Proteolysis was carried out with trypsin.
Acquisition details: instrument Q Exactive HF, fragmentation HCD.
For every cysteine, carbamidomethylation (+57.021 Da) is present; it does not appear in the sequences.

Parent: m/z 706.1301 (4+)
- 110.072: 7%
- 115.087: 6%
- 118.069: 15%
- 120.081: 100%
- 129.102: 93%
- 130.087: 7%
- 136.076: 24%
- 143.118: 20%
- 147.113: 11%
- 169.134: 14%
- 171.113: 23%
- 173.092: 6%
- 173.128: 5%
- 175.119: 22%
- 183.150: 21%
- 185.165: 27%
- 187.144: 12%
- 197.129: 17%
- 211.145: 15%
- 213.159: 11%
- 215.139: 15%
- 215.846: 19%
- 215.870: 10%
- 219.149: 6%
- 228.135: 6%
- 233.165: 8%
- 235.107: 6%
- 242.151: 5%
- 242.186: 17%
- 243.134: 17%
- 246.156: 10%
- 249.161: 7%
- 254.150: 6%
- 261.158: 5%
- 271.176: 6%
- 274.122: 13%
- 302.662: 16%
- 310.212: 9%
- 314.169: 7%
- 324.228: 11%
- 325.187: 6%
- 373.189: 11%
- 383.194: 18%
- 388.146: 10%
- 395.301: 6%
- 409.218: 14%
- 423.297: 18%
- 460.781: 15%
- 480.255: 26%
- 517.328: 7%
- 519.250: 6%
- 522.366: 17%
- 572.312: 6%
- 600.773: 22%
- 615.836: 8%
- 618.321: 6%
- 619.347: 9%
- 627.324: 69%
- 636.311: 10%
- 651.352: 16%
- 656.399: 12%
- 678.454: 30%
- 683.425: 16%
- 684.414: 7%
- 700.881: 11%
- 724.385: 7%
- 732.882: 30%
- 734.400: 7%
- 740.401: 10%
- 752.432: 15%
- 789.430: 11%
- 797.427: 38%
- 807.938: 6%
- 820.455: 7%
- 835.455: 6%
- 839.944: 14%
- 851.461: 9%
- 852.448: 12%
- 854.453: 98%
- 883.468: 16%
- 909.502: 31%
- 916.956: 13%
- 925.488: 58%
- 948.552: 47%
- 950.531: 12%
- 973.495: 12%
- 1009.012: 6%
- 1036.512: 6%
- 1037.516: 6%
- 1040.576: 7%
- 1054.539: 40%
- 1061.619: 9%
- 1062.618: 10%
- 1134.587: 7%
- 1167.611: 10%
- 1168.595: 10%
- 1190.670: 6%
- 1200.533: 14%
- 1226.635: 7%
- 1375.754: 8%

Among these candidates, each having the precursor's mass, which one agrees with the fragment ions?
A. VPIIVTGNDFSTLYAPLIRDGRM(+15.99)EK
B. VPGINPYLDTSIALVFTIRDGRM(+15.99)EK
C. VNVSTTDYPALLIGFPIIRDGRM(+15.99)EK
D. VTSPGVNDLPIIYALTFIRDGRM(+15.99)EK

A, i.e. VPIIVTGNDFSTLYAPLIRDGRM(+15.99)EK.

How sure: 0.99
Assignments: immonium F (120.081), y1-H2O+ (129.102), y1-NH3+ (130.087), immonium Y (136.076), y1+ (147.113), a2+ (169.134), b2+ (197.129), b3+ (310.212), internal PII (324.228), internal TGND (388.146), a4+ (395.301), b4+ (423.297), b5+ (522.366), y5-CH4SO+ (572.312), y10++ (615.836), y5+ (636.311), y11++ (651.352), y12-CH4SO++ (700.881), y12++ (732.882), y13++ (789.430), y14++ (839.944), y15++ (883.468), b9+ (909.502), b12-H2O+ (1226.635)